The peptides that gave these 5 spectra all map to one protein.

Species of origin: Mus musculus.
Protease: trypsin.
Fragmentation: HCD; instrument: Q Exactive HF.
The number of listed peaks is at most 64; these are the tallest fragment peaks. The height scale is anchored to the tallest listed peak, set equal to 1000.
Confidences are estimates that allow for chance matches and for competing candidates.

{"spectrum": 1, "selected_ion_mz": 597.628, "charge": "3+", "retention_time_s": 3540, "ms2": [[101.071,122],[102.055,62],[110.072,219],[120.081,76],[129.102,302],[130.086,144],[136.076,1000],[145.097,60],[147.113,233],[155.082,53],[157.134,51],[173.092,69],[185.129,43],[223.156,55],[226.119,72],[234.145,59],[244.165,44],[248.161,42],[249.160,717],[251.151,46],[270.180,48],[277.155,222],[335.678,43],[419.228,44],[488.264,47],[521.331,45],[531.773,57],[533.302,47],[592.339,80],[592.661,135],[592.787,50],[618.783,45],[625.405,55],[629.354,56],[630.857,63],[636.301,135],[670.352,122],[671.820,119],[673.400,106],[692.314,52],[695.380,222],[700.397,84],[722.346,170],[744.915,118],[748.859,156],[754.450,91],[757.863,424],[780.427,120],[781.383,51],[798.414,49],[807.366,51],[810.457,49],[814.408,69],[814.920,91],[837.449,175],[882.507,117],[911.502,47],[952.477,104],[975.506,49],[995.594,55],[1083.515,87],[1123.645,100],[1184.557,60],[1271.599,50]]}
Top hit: YLATASTMDHARHGFL
Confidence in the match: 99%
Fragment annotation:
| m/z | ion |
|---|---|
| 629.354 | y5 |
| 700.397 | y6 |
| 837.449 | y7 |
| 419.228 | y7^2 |
| 952.477 | y8 |
| 1083.515 | y9 |
| 1184.557 | y10 |
| 592.787 | y10^2 |
| 1271.599 | y11 |
| 636.301 | y11^2 |
| 671.820 | y12^2 |
| 722.346 | y13^2 |
| 757.863 | y14^2 |
| 814.408 | y15^2 |
| 277.155 | b2 |
| 748.859 | y14-H2O^2 |
| 249.160 | a2 |
| 145.097 | AT-CO internal |
| 155.082 | AT-H2O internal |
| 157.134 | LA-CO internal |
| 173.092 | AT internal |
| 185.129 | LA internal |
| 110.072 | imm H |
| 120.081 | imm F |
| 136.076 | imm Y |

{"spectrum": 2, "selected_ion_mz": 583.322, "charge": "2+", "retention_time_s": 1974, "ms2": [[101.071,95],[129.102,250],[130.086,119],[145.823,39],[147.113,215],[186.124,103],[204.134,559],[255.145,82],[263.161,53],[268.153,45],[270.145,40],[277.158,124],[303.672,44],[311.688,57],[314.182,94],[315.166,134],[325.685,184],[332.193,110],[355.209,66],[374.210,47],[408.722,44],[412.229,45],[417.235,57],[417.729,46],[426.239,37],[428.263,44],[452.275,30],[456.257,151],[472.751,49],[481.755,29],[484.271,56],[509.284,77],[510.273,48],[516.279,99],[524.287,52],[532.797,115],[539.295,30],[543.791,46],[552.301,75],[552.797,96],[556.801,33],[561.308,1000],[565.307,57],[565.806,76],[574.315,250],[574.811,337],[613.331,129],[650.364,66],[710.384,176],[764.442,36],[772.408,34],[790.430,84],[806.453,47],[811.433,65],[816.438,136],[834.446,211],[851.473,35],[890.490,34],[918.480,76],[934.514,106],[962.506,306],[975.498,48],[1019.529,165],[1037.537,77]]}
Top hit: TPRTPPPSQGK
Confidence in the match: 99%
Fragment annotation:
| m/z | ion |
|---|---|
| 147.113 | y1 |
| 204.134 | y2 |
| 332.193 | y3 |
| 516.279 | y5 |
| 613.331 | y6 |
| 710.384 | y7 |
| 811.433 | y8 |
| 484.271 | y9^2 |
| 532.797 | y10^2 |
| 355.209 | b3 |
| 456.257 | b4 |
| 277.158 | b5^2 |
| 650.364 | b6 |
| 325.685 | b6^2 |
| 374.210 | b7^2 |
| 834.446 | b8 |
| 417.729 | b8^2 |
| 962.506 | b9 |
| 481.755 | b9^2 |
| 1019.529 | b10 |
| 510.273 | b10^2 |
| 129.102 | y1-H2O |
| 130.086 | y1-NH3 |
| 186.124 | y2-H2O |
| 314.182 | y3-H2O |
| 315.166 | y3-NH3 |
| 524.287 | y10-NH3^2 |
| 268.153 | b5-H2O^2 |
| 816.438 | b8-H2O |
| 408.722 | b8-H2O^2 |
| 472.751 | b9-H2O^2 |
| 428.263 | a4 |
| 806.453 | a8 |
| 934.514 | a9 |
| 574.315 | parent-H2O^2 |
| 574.811 | parent-NH3^2 |
| 101.071 | imm Q |

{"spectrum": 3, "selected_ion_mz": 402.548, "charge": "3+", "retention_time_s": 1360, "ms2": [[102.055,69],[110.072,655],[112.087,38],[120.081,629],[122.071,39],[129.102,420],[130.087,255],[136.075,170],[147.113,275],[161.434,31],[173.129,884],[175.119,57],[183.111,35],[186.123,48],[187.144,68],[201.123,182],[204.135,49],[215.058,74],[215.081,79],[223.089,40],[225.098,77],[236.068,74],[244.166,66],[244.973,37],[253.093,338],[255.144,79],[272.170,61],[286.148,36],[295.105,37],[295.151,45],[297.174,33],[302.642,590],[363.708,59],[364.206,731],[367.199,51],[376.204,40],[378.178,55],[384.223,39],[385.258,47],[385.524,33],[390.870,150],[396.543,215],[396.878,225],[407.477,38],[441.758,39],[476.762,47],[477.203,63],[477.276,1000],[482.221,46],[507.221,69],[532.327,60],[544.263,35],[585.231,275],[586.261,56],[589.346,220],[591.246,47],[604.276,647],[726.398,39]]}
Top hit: DHARHGFLPR
Confidence in the match: 99%
Fragment annotation:
| m/z | ion |
|---|---|
| 175.119 | y1 |
| 272.170 | y2 |
| 385.258 | y3 |
| 532.327 | y4 |
| 589.346 | y5 |
| 726.398 | y6 |
| 363.708 | y6^2 |
| 441.758 | y7^2 |
| 477.276 | y8^2 |
| 364.206 | y9^3 |
| 253.093 | b2 |
| 255.144 | y2-NH3 |
| 225.098 | a2 |
| 396.543 | parent-H2O^3 |
| 396.878 | parent-NH3^3 |
| 110.072 | imm H |
| 112.087 | imm R-NH3 |
| 120.081 | imm F |

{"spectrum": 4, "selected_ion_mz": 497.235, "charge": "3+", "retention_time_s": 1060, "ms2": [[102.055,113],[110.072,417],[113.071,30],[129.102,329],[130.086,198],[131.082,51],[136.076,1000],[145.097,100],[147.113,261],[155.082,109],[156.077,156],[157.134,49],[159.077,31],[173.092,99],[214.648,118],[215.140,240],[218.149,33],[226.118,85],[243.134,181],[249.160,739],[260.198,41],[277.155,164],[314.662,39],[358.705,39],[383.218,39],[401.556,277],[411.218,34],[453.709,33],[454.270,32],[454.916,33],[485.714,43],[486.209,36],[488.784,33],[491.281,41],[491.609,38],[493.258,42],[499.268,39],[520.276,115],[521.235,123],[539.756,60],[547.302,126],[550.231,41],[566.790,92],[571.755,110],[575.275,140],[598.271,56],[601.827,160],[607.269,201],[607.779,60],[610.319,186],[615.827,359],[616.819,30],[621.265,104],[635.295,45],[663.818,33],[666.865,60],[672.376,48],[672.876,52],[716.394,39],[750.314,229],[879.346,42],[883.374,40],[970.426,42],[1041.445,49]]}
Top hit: YLATASTM(+15.99)DHARH
Confidence in the match: 99%
Fragment annotation:
| m/z | ion |
|---|---|
| 156.077 | y1 |
| 383.218 | y3 |
| 635.295 | y5 |
| 883.374 | y7 |
| 485.714 | y8^2 |
| 1041.445 | y9 |
| 521.235 | y9^2 |
| 571.755 | y10^2 |
| 607.269 | y11^2 |
| 663.818 | y12^2 |
| 277.155 | b2 |
| 520.276 | b5 |
| 970.426 | b9 |
| 453.709 | y8-CH4SO^2 |
| 539.756 | y10-CH4SO^2 |
| 575.275 | y11-CH4SO^2 |
| 598.271 | y11-H2O^2 |
| 249.160 | a2 |
| 131.082 | AS-CO internal |
| 145.097 | AT-CO internal |
| 155.082 | AT-H2O internal |
| 159.077 | AS internal |
| 173.092 | AT internal |
| 110.072 | imm H |
| 136.076 | imm Y |

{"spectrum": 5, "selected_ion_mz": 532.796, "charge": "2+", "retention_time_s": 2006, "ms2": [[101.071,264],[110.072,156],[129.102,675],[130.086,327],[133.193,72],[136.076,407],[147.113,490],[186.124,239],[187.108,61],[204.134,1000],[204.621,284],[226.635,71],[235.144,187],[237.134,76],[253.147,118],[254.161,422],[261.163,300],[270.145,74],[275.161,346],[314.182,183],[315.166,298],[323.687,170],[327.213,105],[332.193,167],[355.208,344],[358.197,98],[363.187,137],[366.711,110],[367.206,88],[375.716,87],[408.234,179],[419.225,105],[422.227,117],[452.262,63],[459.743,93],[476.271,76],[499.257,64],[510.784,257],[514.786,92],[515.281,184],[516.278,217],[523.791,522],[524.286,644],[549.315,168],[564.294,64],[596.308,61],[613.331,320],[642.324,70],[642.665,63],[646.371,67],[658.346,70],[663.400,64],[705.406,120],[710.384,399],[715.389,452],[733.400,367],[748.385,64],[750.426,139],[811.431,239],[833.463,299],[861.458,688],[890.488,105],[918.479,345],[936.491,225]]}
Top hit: PRTPPPSQGK
Confidence in the match: 99%
Fragment annotation:
| m/z | ion |
|---|---|
| 147.113 | y1 |
| 204.134 | y2 |
| 332.193 | y3 |
| 419.225 | y4 |
| 516.278 | y5 |
| 613.331 | y6 |
| 710.384 | y7 |
| 811.431 | y8 |
| 254.161 | b2 |
| 355.208 | b3 |
| 452.262 | b4 |
| 549.315 | b5 |
| 275.161 | b5^2 |
| 646.371 | b6 |
| 323.687 | b6^2 |
| 733.400 | b7 |
| 367.206 | b7^2 |
| 861.458 | b8 |
| 918.479 | b9 |
| 459.743 | b9^2 |
| 129.102 | y1-H2O |
| 130.086 | y1-NH3 |
| 186.124 | y2-H2O |
| 187.108 | y2-NH3 |
| 314.182 | y3-H2O |
| 315.166 | y3-NH3 |
| 596.308 | y6-NH3 |
| 237.134 | b2-NH3 |
| 715.389 | b7-H2O |
| 358.197 | b7-H2O^2 |
| 422.227 | b8-H2O^2 |
| 327.213 | a3 |
| 705.406 | a7 |
| 833.463 | a8 |
| 890.488 | a9 |
| 523.791 | parent-H2O^2 |
| 524.286 | parent-NH3^2 |
| 101.071 | imm Q |

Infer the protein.
Myelin basic protein (Mbp, P04370).

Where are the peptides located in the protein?
YLATASTMDHARH (146-158), YLATASTMDHARHGFL (146-161), DHARHGFLPR (154-163), TPRTPPPSQGK (226-236), PRTPPPSQGK (227-236).

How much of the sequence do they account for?
covered=29; length=250 residues; coverage=12%